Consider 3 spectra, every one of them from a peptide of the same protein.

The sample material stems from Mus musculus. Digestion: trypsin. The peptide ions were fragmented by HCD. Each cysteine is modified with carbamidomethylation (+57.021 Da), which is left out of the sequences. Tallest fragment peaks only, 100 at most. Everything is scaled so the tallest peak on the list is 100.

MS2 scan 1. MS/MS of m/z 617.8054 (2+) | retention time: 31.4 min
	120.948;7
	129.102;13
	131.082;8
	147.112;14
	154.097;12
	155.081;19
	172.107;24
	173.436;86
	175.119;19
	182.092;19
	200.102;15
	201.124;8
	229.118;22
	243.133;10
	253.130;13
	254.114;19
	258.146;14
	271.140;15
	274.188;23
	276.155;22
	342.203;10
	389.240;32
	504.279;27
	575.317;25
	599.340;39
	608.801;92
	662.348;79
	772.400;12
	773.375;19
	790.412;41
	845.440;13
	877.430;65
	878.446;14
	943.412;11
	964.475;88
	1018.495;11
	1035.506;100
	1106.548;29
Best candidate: QAASSQSATEVR, probability 0.99
What each peak is:
1035.506: y10
608.801: parent-H2O++
964.475: y9
662.348: y6
877.430: y8
790.412: y7
1106.548: y11
504.279: y4
575.317: y5
172.107: a2
274.188: y2
229.118: int EV
254.114: b3-NH3
773.375: y7-NH3
175.119: y1
182.092: b2-H2O
200.102: b2
271.140: b3
253.130: b3-H2O
772.400: y7-H2O
1018.495: y10-NH3
943.412: b10-H2O
201.124: int EV-CO

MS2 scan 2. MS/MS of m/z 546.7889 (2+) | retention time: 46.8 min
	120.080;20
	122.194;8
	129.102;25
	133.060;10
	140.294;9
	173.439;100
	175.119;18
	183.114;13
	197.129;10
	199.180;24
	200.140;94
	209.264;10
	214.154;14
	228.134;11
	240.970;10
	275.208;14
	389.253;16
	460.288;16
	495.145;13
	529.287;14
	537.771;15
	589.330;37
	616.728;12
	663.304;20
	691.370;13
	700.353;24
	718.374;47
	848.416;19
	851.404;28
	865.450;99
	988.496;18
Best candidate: NLFEEANKK, probability 0.99
What each peak is:
865.450: y7
200.140: a2
718.374: y6
589.330: y5
129.102: y1-H2O
120.080: imm(F)
848.416: y7-NH3
389.253: y3
460.288: y4
275.208: y2
228.134: b2

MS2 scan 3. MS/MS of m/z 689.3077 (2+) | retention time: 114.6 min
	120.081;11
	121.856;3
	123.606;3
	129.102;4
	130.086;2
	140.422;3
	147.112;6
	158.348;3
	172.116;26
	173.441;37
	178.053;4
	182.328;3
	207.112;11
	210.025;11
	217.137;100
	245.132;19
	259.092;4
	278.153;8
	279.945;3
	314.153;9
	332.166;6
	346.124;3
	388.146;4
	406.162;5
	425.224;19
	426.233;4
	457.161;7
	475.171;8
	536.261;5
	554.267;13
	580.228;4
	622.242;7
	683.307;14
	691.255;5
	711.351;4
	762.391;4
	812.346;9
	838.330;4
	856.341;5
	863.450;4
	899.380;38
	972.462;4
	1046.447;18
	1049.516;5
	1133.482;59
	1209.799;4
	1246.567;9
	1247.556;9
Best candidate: MLSFSEEEFMK, probability 0.99
What each peak is:
217.137: a2
1133.482: y9
899.380: y7
425.224: y3
245.132: b2
1046.447: y8
683.307: y5
554.267: y4
120.081: imm(F)
812.346: y6
314.153: b3-H2O
1246.567: y10
278.153: y2
475.171: int SEEE
332.166: b3
147.112: y1
406.162: int EEF
536.261: y4-H2O
259.092: int EE
129.102: y1-H2O
346.124: int SEE
130.086: y1-NH3

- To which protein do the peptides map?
  Testis-expressed protein 9 (Tex9, Q9D845).

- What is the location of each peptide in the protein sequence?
  NLFEEANKK (251-259), QAASSQSATEVR (283-294), MLSFSEEEFMK (370-380).

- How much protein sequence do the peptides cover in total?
  32 of 387 residues; coverage 8%.